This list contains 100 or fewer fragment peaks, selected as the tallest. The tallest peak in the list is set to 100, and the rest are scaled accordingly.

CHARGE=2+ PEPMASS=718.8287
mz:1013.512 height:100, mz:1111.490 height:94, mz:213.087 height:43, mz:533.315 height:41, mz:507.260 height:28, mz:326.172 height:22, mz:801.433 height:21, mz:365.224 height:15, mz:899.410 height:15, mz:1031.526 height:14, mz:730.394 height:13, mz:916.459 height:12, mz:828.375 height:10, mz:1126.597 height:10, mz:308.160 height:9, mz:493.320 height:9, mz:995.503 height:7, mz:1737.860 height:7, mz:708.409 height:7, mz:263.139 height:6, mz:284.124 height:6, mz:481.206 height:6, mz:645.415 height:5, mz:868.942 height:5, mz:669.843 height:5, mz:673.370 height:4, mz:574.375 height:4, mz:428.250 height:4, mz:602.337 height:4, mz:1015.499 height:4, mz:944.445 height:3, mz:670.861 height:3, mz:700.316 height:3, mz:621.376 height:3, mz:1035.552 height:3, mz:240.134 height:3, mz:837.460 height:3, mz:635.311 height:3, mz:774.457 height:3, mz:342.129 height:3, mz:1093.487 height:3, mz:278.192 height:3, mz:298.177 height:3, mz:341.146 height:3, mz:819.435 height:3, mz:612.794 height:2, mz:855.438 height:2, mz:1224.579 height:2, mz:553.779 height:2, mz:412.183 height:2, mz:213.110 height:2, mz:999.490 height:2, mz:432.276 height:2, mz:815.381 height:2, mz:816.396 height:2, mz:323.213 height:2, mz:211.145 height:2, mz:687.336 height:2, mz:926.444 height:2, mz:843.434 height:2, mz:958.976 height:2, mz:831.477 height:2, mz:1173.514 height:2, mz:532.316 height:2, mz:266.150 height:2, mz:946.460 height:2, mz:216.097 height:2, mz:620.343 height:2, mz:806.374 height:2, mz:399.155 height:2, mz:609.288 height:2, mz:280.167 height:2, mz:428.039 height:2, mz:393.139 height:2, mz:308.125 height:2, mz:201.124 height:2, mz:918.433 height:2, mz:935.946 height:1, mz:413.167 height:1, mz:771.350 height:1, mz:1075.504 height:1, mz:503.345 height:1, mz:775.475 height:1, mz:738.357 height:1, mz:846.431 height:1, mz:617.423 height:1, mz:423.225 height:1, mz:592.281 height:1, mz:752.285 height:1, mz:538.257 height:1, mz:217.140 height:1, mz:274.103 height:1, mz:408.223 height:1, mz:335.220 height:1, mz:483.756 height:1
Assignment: DPLPDAGAS(ph)PAPSR(+6), 99%
Mods: phosphorylation on S9 and a heavy SILAC label on R14
Monoisotopic mass: 1435.6440 Da
Mass error: -0.8 ppm
Explained intensity: 73%
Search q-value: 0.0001
From protein: Protein phosphatase 1D (PPM1D, O15297)
Species: Homo sapiens
Order not fixed by the main ion series: D1-P2, P10-A11, P12-R14
Fragment annotation:
mz,ion
211.145,PL internal
213.087,b2
266.150,PAP internal
284.124,PDA internal
298.177,a3
308.160,b3-H2O
326.172,b3
341.146,PDAG internal
365.224,y3
412.183,PDAGA internal
423.225,b4
507.260,y11-H3PO4++
533.315,y5
538.257,b5
602.337,y6-H3PO4
609.288,b6
612.794,y12++
669.843,p-H3PO4++
673.370,y7-H3PO4
700.316,y6
730.394,y8-H3PO4
771.350,y7
801.433,y9-H3PO4
806.374,b9-H3PO4
828.375,y8
899.410,y9
916.459,y10-H3PO4
1013.512,y11-H3PO4
1093.487,y11-H2O
1111.490,y11
1126.597,y12-H3PO4
1224.579,y12

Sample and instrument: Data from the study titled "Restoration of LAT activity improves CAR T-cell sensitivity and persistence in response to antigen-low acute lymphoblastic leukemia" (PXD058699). Sample from Homo sapiens. The digestion used trypsin. Spectra from Q Exactive HF-X. Multiply charged fragments may be listed at their singly charged m/z, since the data were charge-deconvoluted.